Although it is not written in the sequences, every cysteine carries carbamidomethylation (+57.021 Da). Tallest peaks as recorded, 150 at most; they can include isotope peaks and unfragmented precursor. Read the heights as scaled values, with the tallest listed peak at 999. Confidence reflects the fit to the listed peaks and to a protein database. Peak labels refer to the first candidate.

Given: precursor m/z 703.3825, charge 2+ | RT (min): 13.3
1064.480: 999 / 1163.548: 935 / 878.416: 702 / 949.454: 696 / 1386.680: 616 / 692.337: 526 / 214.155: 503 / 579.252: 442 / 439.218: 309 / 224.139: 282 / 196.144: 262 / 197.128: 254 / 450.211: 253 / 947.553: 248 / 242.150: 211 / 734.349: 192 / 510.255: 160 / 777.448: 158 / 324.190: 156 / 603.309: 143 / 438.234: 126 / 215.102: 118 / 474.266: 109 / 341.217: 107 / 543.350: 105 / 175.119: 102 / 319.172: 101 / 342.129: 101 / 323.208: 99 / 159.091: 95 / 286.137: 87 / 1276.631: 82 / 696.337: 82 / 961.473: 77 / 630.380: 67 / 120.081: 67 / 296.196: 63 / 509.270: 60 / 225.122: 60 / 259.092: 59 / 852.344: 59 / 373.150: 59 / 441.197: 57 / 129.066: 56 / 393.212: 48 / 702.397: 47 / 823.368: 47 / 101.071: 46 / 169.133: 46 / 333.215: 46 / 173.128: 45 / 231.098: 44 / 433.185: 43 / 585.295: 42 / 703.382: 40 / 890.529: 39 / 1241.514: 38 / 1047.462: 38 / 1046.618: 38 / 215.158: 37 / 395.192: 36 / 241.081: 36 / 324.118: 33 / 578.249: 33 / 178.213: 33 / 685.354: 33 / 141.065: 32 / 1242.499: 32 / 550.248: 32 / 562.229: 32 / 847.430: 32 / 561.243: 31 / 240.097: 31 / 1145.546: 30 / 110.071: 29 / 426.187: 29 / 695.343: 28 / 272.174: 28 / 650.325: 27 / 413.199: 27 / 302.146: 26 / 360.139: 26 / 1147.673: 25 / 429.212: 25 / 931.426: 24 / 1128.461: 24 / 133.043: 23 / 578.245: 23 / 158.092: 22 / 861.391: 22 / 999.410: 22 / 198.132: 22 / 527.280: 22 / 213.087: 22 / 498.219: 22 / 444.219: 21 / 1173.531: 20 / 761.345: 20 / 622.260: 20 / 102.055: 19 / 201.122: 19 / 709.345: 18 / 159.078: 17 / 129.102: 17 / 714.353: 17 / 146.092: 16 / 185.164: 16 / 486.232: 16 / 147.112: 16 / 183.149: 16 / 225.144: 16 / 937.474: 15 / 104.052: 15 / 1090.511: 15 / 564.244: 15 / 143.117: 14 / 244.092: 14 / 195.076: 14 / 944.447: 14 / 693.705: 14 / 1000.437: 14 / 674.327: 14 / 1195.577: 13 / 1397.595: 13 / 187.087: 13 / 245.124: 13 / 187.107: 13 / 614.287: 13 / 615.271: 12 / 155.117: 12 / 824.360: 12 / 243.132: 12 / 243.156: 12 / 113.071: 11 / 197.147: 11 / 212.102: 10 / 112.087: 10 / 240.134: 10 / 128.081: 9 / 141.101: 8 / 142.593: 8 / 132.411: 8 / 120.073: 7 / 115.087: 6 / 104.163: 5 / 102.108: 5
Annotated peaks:
  147.112 y1 +K
  333.215 y3 +SV
  543.350 y5 +PL
  630.380 y6 +S
  777.448 y7 +F
  890.529 y8 +I
  947.553 y9 +G
  1046.618 y10 +V
  1147.673 y11 +T
  259.092 b2 +EE
  360.139 b3 +T
  129.102 y1-H2O
  241.081 b2-H2O
  342.129 b3-H2O
  441.197 b4-H2O
  498.219 b5-H2O
  102.055 a1
  231.098 a2
  703.382 p(2+)
  120.081 Imm-F
Peptide: EETVGIFSPLSVK [probable]
Modified residues: none
Molecular formula: C64H104N14O21
Monoisotopic mass: 1404.7500 Da
Mass error: +0.3 ppm
Share of listed intensity explained: 10%
Cleavages seen: 9 of 12
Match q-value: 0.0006
Observed mass: 1404.750 Da
Residues whose order the peaks leave open: P9-L10, S11-V12

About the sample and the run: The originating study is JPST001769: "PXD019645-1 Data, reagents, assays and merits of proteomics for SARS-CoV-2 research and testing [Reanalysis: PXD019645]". The peptides result from digestion with trypsin. Instrument: Orbitrap Fusion Lumos.